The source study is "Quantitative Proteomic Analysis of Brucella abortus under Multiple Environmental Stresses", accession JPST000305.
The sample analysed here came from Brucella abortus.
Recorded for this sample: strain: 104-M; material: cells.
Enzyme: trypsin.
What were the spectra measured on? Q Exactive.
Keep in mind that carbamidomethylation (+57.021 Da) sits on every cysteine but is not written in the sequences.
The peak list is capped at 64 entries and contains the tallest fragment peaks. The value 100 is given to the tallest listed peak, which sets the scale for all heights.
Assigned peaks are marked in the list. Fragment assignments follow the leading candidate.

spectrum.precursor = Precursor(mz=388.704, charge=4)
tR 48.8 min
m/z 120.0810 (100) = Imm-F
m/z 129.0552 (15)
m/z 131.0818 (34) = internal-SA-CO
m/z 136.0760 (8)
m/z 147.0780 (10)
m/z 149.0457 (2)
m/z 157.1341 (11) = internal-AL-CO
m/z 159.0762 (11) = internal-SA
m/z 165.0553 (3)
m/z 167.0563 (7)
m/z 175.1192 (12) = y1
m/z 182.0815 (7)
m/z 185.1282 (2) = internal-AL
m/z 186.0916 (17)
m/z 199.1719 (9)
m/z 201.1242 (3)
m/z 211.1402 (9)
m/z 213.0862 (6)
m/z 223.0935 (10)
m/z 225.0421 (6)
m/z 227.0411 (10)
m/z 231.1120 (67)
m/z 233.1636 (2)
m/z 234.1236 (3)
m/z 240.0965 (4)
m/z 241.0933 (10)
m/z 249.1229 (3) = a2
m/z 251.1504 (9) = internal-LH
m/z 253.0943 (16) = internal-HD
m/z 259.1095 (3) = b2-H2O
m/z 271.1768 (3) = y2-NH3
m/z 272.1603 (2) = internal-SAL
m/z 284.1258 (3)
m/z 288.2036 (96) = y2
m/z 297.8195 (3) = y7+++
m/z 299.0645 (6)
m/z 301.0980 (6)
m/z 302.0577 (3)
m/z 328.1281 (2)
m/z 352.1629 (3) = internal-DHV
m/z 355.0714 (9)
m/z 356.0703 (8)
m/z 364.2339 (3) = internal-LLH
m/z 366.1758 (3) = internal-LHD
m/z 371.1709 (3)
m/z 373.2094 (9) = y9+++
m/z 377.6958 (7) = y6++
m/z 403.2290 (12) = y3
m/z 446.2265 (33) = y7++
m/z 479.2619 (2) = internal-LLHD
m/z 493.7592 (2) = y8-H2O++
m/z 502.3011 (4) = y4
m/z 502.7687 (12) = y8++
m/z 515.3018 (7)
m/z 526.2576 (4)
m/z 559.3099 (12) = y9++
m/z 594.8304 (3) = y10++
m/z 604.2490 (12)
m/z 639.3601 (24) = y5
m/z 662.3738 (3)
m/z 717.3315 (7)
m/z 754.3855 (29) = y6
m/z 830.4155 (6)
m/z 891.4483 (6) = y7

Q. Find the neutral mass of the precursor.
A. Evaluating 4 × (m/z − 1.00728) gives 1550.787 Da.

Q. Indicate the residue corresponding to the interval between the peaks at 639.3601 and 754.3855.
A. Subtraction gives 115.0254, which matches the residue mass of aspartate (D) (115.0269).

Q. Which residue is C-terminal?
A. R (arginine).

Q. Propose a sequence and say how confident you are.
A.
1) EFSALLHDHVDLR, 0.99

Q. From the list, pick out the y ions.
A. y1, y2, y3, y4, y5, y6, y7, y8, y9 and y10.

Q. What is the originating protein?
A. ATP synthase gamma chain (atpG, Q57B87), residues 131 to 143.

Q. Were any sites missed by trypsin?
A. None present.

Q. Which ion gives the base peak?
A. The peak at m/z 120.0810 belongs to Imm-F, i.e. the immonium ion of phenylalanine.